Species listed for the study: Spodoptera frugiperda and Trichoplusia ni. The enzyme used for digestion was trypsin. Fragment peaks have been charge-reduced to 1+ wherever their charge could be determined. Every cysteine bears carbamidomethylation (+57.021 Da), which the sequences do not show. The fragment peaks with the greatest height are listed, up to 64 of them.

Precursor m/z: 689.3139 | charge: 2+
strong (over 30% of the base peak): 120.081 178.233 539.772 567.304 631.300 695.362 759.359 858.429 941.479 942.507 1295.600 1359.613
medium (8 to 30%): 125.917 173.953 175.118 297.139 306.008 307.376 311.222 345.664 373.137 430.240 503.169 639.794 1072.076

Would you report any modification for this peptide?
Yes, the peptide has oxidation on M8.

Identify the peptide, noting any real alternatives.
QDEFVQHM(+15.99)TAR (high, 99%)

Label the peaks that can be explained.
175.12 y1; 631.30 y5; 759.36 y6; 858.43 y7; 373.14 b3; 430.24 y4-CH4SO; 567.30 y5-CH4SO; 695.36 y6-CH4SO; 120.08 F immonium

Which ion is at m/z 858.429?
At m/z 858.429 the ion is y7, which denotes the last 7 residues (VQHMTAR), charge 1+.

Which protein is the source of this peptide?
V-type proton ATPase subunit H isoform X1 (LOC118271665, A0A9R0D7N0, Spodoptera frugiperda), residues 138 to 148; number of other genes with the same peptide: 2.